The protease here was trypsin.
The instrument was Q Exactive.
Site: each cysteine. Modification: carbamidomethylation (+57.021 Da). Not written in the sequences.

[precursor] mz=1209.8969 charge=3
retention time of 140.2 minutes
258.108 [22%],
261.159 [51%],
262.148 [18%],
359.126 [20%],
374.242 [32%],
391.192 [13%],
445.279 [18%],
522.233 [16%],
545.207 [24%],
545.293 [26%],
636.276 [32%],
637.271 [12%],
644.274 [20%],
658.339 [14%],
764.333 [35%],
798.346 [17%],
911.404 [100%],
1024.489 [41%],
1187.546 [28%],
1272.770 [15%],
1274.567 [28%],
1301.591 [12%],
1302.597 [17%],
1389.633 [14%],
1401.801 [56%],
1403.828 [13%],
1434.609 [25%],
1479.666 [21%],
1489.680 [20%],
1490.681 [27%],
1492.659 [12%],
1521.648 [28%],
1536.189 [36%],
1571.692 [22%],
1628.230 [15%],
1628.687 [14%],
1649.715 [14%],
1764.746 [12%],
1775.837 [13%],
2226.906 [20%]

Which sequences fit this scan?
1. FLILASVTADKIEPSYDDQSCSYIFQNMESR | strong

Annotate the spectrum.
262.148 y2, 391.192 y3, 522.233 y4, 636.276 y5, 764.333 y6, 911.404 y7, 1024.489 y8, 1187.546 y9, 1274.567 y10, 1434.609 y11, 1521.648 y12, 1649.715 y13, 1764.746 y14, 2226.906 y18, 261.159 b2, 374.242 b3, 1272.770 b12, 1401.801 b13, 1302.597 b23(2+)

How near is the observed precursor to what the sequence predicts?
theoretical_mz=1209.9042; error=-6.1 ppm.

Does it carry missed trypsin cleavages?
After K11; 1 in total.

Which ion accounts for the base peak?
m/z 911.404 corresponds to y7, i.e. the last 7 residues (FQNMESR), charge 1+.